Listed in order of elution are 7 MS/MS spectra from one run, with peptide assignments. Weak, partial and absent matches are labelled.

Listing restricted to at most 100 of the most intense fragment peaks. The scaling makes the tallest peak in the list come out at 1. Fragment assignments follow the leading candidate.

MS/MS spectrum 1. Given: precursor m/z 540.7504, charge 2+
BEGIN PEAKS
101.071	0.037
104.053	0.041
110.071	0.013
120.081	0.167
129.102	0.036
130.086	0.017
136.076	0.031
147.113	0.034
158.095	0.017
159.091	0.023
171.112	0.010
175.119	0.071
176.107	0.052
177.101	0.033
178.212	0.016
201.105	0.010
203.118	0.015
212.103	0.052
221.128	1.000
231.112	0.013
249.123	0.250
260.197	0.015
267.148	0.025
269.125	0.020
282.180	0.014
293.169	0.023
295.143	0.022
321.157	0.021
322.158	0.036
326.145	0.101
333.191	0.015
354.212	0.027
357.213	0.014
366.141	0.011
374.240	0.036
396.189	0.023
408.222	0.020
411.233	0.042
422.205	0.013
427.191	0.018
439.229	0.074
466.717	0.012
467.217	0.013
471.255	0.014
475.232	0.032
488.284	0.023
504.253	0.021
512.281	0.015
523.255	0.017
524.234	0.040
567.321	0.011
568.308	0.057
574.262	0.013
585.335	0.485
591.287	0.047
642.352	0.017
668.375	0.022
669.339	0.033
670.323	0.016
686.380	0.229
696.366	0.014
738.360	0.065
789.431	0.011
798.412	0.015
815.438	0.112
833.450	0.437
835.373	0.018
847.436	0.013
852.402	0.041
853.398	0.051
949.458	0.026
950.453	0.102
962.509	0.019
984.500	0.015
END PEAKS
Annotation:
| m/z | ion |
|---|---|
| 120.081 | F immonium |
| 738.360 | y_6 |
| 591.287 | y_5 |
| 104.053 | M immonium |
| 852.402 | y_7 |
| 129.102 | y_1-H2O |
| 147.113 | y_1 |
| 475.232 | y_8(2+) |
| 949.458 | y_8 |
| 159.091 | W immonium |
| 504.253 | y_4 |
| 835.373 | y_7-NH3 |
| 130.086 | y_1-NH3 |
| 333.191 | y_2 |
| 467.217 | y_8-NH3(2+)+i |
| 574.262 | y_5-NH3 |
| 466.717 | y_8-NH3(2+) |
| 201.105 | a_2 |
Top candidate: MPNFSGNWK
Estimated confidence: high
Formula: C49H69N13O13S
Calculated monoisotopic mass: 1079.4859 Da
Precursor mass error: +0.4 ppm
Neutral mass: 1079.486 Da
Order not fixed by the main ion series: G6-N7

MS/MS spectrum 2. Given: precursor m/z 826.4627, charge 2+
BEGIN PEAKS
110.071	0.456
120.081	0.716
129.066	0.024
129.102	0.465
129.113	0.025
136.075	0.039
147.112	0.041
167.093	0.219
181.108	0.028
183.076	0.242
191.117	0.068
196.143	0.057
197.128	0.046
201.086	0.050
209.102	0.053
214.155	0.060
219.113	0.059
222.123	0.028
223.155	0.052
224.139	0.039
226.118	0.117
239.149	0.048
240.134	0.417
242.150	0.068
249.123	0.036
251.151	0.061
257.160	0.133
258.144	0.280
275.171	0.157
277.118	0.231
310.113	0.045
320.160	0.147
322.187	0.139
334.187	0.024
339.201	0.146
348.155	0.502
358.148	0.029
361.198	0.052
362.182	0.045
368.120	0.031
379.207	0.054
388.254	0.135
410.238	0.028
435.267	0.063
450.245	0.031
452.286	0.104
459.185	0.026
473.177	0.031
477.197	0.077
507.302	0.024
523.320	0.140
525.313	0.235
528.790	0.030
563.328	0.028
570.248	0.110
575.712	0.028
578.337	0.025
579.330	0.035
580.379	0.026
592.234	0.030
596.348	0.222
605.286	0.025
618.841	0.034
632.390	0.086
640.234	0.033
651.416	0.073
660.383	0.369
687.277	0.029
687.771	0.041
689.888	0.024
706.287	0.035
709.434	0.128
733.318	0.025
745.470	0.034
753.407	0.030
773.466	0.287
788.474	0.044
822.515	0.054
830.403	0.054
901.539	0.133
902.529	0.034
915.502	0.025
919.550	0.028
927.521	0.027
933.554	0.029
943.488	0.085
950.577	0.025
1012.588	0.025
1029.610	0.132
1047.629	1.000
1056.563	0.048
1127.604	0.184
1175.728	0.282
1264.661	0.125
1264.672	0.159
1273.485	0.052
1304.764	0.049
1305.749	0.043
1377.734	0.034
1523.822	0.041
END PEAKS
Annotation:
| m/z | ion |
|---|---|
| 1047.629 | y_9 |
| 120.081 | F immonium |
| 348.155 | b_3 |
| 129.102 | y_1-H2O |
| 110.071 | H immonium |
| 660.383 | internal PQIIAH |
| 1175.728 | y_10 |
| 258.144 | y_2-NH3 |
| 183.076 | b_2-H2O |
| 525.313 | y_4 |
| 277.118 | internal FE |
| 596.348 | y_5 |
| 1127.604 | b_10 |
| 1264.672 | b_11 |
| 275.171 | y_2 |
| 320.160 | a_3 |
| 339.201 | internal PQI |
| 523.320 | internal PQIIA |
| 322.187 | internal IAH |
| 388.254 | y_3 |
| 257.160 | y_2-H2O |
| 709.434 | y_6 |
| 226.118 | internal PQ |
| 452.286 | internal PQII |
| 943.488 | b_8 |
| 477.197 | b_4 |
| 242.150 | internal QI |
| 191.117 | internal AF-CO |
| 435.267 | internal IIAH |
| 251.151 | internal HI |
| 214.155 | internal QI-CO |
| 219.113 | internal AF |
| 822.515 | y_7 |
| 379.207 | internal HIQ |
| 830.403 | b_7 |
| 209.102 | internal AH |
| 223.155 | internal HI-CO |
| 201.086 | b_2 |
| 1304.764 | y_11 |
| 1056.563 | b_9 |
| 147.112 | y_1 |
| 249.123 | internal FE-CO |
| 579.330 | y_5-NH3 |
| 1377.734 | b_12 |
| 450.245 | internal AHIQ |
| 528.790 | b_9(2+) |
| 753.407 | b_13(2+) |
| 933.554 | y_8-NH3 |
| 181.108 | internal AH-CO |
| 459.185 | b_4-H2O |
| 605.286 | b_5 |
| 950.577 | y_8 |
| 507.302 | y_4-H2O |
Top candidate: [+42.0106]-SAFEKPQIIAHIQK
Estimated confidence: very high
Formula: C76H122N20O21
Calculated monoisotopic mass: 1650.9093 Da
Precursor mass error: +0.9 ppm
Neutral mass: 1650.911 Da
Order not fixed by the main ion series: S1-A2

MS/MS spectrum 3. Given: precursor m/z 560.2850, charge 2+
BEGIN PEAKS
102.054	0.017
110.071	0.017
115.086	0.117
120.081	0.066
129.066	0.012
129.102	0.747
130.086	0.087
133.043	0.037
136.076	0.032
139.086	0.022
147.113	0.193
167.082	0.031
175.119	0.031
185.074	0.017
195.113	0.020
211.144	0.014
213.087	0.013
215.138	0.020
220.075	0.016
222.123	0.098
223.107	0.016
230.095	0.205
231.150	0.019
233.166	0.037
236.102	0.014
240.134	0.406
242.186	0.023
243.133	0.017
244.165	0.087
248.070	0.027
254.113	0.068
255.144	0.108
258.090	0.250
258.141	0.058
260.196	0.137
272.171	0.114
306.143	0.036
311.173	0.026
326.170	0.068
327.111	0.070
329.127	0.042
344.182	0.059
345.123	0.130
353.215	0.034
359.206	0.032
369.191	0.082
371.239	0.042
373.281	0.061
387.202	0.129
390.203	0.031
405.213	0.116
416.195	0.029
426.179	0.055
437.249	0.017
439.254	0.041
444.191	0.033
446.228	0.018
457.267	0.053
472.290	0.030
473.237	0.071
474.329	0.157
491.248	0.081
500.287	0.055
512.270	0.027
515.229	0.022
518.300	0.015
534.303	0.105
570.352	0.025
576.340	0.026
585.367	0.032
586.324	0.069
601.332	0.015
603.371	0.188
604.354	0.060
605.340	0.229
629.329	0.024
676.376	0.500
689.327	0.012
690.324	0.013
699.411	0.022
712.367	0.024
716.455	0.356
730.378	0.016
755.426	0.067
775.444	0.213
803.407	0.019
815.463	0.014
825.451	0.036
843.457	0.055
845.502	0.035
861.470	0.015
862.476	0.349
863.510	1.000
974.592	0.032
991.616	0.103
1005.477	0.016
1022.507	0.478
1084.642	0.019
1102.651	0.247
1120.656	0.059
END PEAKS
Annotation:
| m/z | ion |
|---|---|
| 129.102 | y_1-H2O |
| 240.134 | b_2-H2O |
| 147.113 | y_1 |
| 130.086 | y_1-NH3 |
| 491.248 | y_4 |
| 473.237 | y_4-H2O |
| 258.141 | b_2 |
| 500.287 | b_4 |
| 390.203 | y_3 |
| 472.290 | a_4 |
| 712.367 | b_6-H2O |
| 629.329 | b_5 |
| 102.054 | E immonium |
| 730.378 | b_6 |
| 601.332 | a_5 |
Top candidate: KENKETNEK
Estimated confidence: moderate
Neutral mass: 1118.555 Da

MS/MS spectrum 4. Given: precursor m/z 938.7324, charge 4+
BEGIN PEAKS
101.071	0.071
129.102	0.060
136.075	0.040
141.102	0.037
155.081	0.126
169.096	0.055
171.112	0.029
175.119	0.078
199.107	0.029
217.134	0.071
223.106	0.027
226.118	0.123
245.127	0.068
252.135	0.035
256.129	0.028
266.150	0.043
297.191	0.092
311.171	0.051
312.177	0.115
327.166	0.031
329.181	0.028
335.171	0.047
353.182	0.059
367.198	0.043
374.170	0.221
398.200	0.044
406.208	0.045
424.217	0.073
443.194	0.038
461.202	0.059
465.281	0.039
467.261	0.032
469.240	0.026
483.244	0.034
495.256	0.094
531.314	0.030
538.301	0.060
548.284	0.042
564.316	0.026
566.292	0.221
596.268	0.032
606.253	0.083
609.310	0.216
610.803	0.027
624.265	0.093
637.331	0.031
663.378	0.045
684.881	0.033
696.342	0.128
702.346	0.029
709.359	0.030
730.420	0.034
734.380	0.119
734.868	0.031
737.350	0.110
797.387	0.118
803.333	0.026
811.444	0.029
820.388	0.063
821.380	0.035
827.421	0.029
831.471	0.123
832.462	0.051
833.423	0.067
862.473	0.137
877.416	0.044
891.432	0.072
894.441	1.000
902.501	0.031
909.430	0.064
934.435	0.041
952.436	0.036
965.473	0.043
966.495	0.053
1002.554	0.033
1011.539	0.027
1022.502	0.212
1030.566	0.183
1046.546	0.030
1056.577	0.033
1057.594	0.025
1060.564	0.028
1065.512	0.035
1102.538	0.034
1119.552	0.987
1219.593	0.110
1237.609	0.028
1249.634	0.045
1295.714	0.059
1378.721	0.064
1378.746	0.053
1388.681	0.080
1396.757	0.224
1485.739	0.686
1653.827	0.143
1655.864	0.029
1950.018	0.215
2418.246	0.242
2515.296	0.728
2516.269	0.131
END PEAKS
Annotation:
| m/z | ion |
|---|---|
| 894.441 | y_8 |
| 1119.552 | y_11 |
| 2515.296 | y_27 |
| 1485.739 | y_15 |
| 2418.246 | y_26 |
| 374.170 | internal PFE |
| 609.310 | y_5 |
| 1950.018 | y_20 |
| 1022.502 | y_10 |
| 1653.827 | y_17 |
| 696.342 | y_6 |
| 155.081 | internal PG |
| 226.118 | internal QP |
| 797.387 | y_7 |
| 312.177 | y_2 |
| 737.350 | internal PFESYI |
| 1219.593 | b_11-H2O |
| 495.256 | internal PPGTAA |
| 624.265 | internal PFESY |
| 297.191 | internal PAK |
| 1388.681 | y_14 |
| 175.119 | y_1 |
| 424.217 | internal PPGTA |
| 101.071 | Q immonium |
| 217.134 | internal PF-CO |
| 245.127 | internal PF |
| 461.202 | internal PFES |
| 353.182 | internal PPGT |
| 169.096 | internal AP |
| 311.171 | b_3-H2O |
| 1249.634 | y_27-NH3(2+) |
| 877.416 | y_8-NH3 |
| 398.200 | internal PGTAA |
| 367.198 | internal TAPP |
| 266.150 | internal APP |
| 965.473 | y_9 |
| 934.435 | b_8-H2O |
| 136.075 | Y immonium |
| 465.281 | internal PAKPA |
| 141.102 | internal AP-CO |
| 952.436 | b_8 |
| 252.135 | internal PPG |
| 1065.512 | b_9 |
| 483.244 | y_9(2+) |
| 734.868 | y_15-NH3(2+) |
| 327.166 | internal PGTA |
| 1046.546 | y_22(2+) |
| 827.421 | y_17(2+) |
| 171.112 | internal TP-CO |
| 199.107 | internal TP |
| 702.346 | b_6 |
| 329.181 | b_3 |
| 256.129 | internal PGT |
| 1237.609 | b_11 |
| 610.803 | y_12(2+) |
| 469.240 | internal PGTAAA |
Top candidate: LSQPFESYITAPPGTAAAPAKPAPPATPGAPTSPAEHR
Estimated confidence: very high
Formula: C169H259N45O52
Calculated monoisotopic mass: 3750.9006 Da
Precursor mass error: -0.0 ppm
Neutral mass: 3750.900 Da
Order not fixed by the main ion series: L1-Q3, P4-E6, S7-Y8, T10-A11, P13-A16, P19-K21, P22-A23, P25-A26, P34-E36

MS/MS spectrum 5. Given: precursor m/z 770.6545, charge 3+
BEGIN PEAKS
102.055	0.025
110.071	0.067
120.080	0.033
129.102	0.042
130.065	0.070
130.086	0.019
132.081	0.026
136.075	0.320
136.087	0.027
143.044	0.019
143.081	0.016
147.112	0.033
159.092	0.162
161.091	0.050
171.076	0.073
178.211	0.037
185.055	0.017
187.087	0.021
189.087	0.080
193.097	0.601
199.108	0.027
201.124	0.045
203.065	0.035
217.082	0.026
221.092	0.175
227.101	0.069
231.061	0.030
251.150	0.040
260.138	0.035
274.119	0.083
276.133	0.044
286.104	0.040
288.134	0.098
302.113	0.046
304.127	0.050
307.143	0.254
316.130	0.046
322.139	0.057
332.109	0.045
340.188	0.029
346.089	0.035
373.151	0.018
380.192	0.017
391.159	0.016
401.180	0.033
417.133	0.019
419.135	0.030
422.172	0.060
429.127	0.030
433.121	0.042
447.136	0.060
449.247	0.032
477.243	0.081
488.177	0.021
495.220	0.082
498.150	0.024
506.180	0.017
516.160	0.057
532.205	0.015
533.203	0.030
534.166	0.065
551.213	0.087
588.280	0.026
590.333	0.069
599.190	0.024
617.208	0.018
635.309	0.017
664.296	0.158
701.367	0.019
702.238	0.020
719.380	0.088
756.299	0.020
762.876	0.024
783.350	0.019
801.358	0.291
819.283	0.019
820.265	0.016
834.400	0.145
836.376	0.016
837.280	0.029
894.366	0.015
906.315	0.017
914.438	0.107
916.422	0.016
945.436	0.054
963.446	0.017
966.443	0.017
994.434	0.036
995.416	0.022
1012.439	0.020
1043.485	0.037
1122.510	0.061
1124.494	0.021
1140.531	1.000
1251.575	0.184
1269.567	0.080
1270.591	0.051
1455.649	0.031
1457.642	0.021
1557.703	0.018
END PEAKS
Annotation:
| m/z | ion |
|---|---|
| 1140.531 | y_9 |
| 193.097 | a_2 |
| 136.075 | Y immonium |
| 801.358 | y_6 |
| 307.143 | y_2 |
| 1251.575 | y_10-H2O |
| 221.092 | b_2 |
| 159.092 | W immonium |
| 664.296 | y_5 |
| 914.438 | y_7 |
| 288.134 | internal TW |
| 551.213 | y_4 |
| 495.220 | internal HLED |
| 477.243 | internal PEIH |
| 189.087 | internal TS |
| 1269.567 | y_10 |
| 171.076 | internal TS-H2O |
| 590.333 | internal PEIHL |
| 227.101 | internal EP |
| 110.071 | H immonium |
| 1122.510 | y_9-H2O |
| 422.172 | y_3 |
| 447.136 | internal DDDT |
| 322.139 | b_3 |
| 161.091 | internal TS-CO |
| 304.127 | b_3-H2O |
| 316.130 | internal WE |
| 332.109 | internal DDT |
| 129.102 | y_1-H2O |
| 433.121 | internal SDDD |
| 251.150 | internal IH |
| 1043.485 | y_8 |
| 260.138 | internal TW-CO |
| 203.065 | internal SD |
| 346.089 | internal DDD |
| 401.180 | y_6(2+) |
| 147.112 | y_1 |
| 1455.649 | y_11 |
| 533.203 | y_4-H2O |
| 231.061 | internal DD |
| 340.188 | internal PEI |
| 837.280 | b_8-H2O |
| 199.108 | internal EP-CO |
| 217.082 | internal DT |
| 102.055 | E immonium |
| 130.086 | y_1-NH3 |
| 783.350 | y_6-H2O |
| 185.055 | internal SD-H2O |
| 380.192 | internal EIH |
| 506.180 | b_5-H2O |
| 391.159 | b_4-H2O |
| 836.376 | y_13(2+) |
| 532.205 | internal DTWE |
Top candidate: GYTSDDDTWEPEIHLEDC[+57.0215]K
Estimated confidence: very high
Formula: C98H140N24O39S
Calculated monoisotopic mass: 2308.9430 Da
Precursor mass error: -0.6 ppm
Neutral mass: 2308.942 Da
Order not fixed by the main ion series: G1-Y2, S4-D6, D7-T8

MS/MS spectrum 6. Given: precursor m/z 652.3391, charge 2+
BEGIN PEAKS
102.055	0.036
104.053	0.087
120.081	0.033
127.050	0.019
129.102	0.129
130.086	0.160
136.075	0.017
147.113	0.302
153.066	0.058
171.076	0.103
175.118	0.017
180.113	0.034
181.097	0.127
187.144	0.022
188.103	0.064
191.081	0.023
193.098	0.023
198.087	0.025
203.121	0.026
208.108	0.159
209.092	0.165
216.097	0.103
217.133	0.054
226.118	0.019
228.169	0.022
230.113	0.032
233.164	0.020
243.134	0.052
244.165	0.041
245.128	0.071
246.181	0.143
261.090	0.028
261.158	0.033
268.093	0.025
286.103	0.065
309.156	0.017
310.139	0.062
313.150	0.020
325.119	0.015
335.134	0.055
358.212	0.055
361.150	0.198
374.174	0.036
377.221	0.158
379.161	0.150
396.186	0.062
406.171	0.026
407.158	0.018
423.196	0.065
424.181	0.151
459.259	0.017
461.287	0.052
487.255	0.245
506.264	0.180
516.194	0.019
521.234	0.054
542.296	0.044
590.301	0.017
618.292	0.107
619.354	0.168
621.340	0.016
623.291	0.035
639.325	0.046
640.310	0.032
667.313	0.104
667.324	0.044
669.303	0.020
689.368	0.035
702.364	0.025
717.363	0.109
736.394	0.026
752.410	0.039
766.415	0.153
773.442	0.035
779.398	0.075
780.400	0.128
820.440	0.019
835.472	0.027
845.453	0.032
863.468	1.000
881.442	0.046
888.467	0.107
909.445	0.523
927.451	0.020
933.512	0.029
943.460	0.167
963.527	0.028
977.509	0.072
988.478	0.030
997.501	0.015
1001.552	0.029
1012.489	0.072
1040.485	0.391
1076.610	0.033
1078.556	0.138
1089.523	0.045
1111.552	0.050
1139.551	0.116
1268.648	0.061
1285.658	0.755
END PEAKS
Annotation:
| m/z | ion |
|---|---|
| 863.468 | y_7 |
| 909.445 | b_8-H2O |
| 1040.485 | b_9-H2O |
| 147.113 | y_1 |
| 487.255 | internal PFLE |
| 506.264 | y_4 |
| 209.092 | b_2-NH3 |
| 130.086 | y_1-NH3 |
| 208.108 | b_2-H2O |
| 377.221 | y_3 |
| 766.415 | y_6 |
| 424.181 | b_4-NH3 |
| 246.181 | y_2 |
| 1078.556 | y_9 |
| 129.102 | y_1-H2O |
| 780.400 | b_7-H2O |
| 1139.551 | b_10-H2O |
| 717.363 | internal PFLEMV |
| 618.292 | internal PFLEM |
| 216.097 | internal TN |
| 104.053 | M immonium |
| 977.509 | y_8 |
| 245.128 | internal PF |
| 423.196 | b_4-H2O |
| 188.103 | internal TN-CO |
| 310.139 | b_3-NH3 |
| 358.212 | internal PFL |
| 217.133 | internal PF-CO |
| 521.234 | b_5-NH3 |
| 243.134 | internal LE |
| 667.324 | b_6-H2O |
| 374.174 | internal LEM |
| 102.055 | E immonium |
| 261.158 | internal FL |
| 120.081 | F immonium |
| 845.453 | y_7-H2O |
| 261.090 | internal EM |
| 198.087 | internal TN-H2O |
| 228.169 | y_2-H2O |
| 313.150 | internal PTN |
| 233.164 | internal FL-CO |
| 927.451 | b_8 |
| 226.118 | b_2 |
| 309.156 | b_3-H2O |
Top candidate: QPTNPFLEMVK
Estimated confidence: very high
Formula: C59H94N14O17S
Calculated monoisotopic mass: 1302.6642 Da
Precursor mass error: -0.4 ppm
Neutral mass: 1302.664 Da
Order not fixed by the main ion series: Q1-P2, F6-L7

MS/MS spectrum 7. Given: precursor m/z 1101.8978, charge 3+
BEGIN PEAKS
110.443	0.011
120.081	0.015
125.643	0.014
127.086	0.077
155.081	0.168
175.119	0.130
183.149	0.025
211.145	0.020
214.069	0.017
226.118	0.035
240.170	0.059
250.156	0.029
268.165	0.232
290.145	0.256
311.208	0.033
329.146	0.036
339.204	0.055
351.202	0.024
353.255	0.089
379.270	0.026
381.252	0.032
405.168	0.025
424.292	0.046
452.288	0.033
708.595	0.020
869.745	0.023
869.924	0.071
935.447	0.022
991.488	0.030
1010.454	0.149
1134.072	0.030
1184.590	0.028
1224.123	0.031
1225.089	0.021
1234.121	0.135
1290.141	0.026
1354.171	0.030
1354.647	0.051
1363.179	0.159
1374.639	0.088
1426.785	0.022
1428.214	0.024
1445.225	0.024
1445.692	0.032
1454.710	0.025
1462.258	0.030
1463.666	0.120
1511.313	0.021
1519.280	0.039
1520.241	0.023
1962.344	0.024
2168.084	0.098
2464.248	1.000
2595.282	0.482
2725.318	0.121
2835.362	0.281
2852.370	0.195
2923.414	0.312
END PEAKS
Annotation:
| m/z | ion |
|---|---|
| 2464.248 | y_22 |
| 2595.282 | y_23 |
| 2923.414 | y_26 |
| 2835.362 | y_25-NH3 |
| 290.145 | y_2 |
| 268.165 | b_3 |
| 2852.370 | y_25 |
| 155.081 | b_2 |
| 1010.454 | y_9 |
| 175.119 | y_1 |
| 353.255 | a_4 |
| 1374.639 | y_12-NH3 |
| 127.086 | a_2 |
| 869.924 | y_15(2+) |
| 240.170 | a_3 |
| 339.204 | internal LPQ |
| 424.292 | a_5 |
| 329.146 | internal AQE |
| 226.118 | internal PQ |
| 452.288 | b_5 |
| 381.252 | b_4 |
| 1224.123 | y_22-NH3(2+) |
| 250.156 | b_3-H2O |
| 183.149 | internal PL-CO |
| 405.168 | y_3 |
| 211.145 | internal PL |
Top candidate: GPLLAQEMPTVSVLEYALPQRPPQGPEDDR
Estimated confidence: high
Formula: C145H231N39O47S
Calculated monoisotopic mass: 3302.6605 Da
Precursor mass error: +3.3 ppm
Neutral mass: 3302.672 Da
Order not fixed by the main ion series: G1-P2, Q6-E7, P9-E15, Y16-R21, P22-E27

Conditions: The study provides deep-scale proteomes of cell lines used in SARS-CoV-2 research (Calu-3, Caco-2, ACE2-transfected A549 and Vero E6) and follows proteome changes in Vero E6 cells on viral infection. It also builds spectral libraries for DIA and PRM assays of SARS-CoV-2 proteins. The digesting enzyme was trypsin. Acquisition was done on Orbitrap Fusion Lumos.